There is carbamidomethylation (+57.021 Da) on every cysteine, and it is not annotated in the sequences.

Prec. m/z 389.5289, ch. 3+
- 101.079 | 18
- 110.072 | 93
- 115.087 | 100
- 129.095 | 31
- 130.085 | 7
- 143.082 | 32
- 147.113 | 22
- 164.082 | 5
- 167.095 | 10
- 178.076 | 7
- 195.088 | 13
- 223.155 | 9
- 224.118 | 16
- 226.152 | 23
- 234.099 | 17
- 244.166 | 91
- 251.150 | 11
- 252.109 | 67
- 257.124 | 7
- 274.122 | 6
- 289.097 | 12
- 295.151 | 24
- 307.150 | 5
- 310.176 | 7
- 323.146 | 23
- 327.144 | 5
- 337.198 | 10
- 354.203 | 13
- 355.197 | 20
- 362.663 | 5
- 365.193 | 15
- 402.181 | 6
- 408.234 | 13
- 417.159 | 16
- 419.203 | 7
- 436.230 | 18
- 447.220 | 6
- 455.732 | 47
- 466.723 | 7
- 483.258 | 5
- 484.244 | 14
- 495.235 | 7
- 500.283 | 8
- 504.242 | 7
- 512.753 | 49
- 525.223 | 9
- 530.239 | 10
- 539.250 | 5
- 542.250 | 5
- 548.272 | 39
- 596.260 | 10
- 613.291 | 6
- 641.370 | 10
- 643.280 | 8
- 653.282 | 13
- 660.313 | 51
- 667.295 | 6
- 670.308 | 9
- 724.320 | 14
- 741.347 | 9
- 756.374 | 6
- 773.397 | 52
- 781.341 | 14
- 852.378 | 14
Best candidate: AAGGHLCQQPK (prob. 0.99)
Modified residues: only the fixed ones
Calculated mass: 1165.5662 Da
Error: -1.2 ppm
Measured neutral mass: 1165.565 Da
Peak assignments:
- 101.079 | 18 ?
- 110.072 | 93 H immonium
- 115.087 | 100 a2+
- 129.095 | 31 ?
- 130.085 | 7 y1-NH3+
- 143.082 | 32 b2+
- 147.113 | 22 y1+
- 164.082 | 5 ?
- 167.095 | 10 ?
- 178.076 | 7 ?
- 195.088 | 13 internal GH
- 223.155 | 9 internal HL-CO
- 224.118 | 16 ?
- 226.152 | 23 ?
- 234.099 | 17 ?
- 244.166 | 91 y2+
- 251.150 | 11 internal HL
- 252.109 | 67 internal GGH
- 257.124 | 7 b4+
- 274.122 | 6 internal LC
- 289.097 | 12 internal CQ
- 295.151 | 24 ?
- 307.150 | 5 ?
- 310.176 | 7 ?
- 323.146 | 23 internal AGGH
- 327.144 | 5 ?
- 337.198 | 10 ?
- 354.203 | 13 ?
- 355.197 | 20 y3-NH3+
- 362.663 | 5 ?
- 365.193 | 15 internal GGHL
- 402.181 | 6 internal LCQ
- 408.234 | 13 ?
- 417.159 | 16 ?
- 419.203 | 7 ?
- 436.230 | 18 ?
- 447.220 | 6 y7-NH3++
- 455.732 | 47 y7++
- 466.723 | 7 ?
- 483.258 | 5 y4-NH3+
- 484.244 | 14 y8++
- 495.235 | 7 ?
- 500.283 | 8 y4+
- 504.242 | 7 y9-NH3++
- 512.753 | 49 y9++
- 525.223 | 9 ?
- 530.239 | 10 internal LCQQ
- 539.250 | 5 ?
- 542.250 | 5 ?
- 548.272 | 39 y10++
- 596.260 | 10 ?
- 613.291 | 6 ?
- 641.370 | 10 ?
- 643.280 | 8 ?
- 653.282 | 13 ?
- 660.313 | 51 y5+
- 667.295 | 6 b7+
- 670.308 | 9 ?
- 724.320 | 14 ?
- 741.347 | 9 ?
- 756.374 | 6 y6-NH3+
- 773.397 | 52 y6+
- 781.341 | 14 ?
- 852.378 | 14 ?

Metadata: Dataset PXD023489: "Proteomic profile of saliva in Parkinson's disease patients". The sample derives from Homo sapiens. Recorded for this sample: material: saliva. For digestion, trypsin was used. Mass spectrometer used: Q Exactive.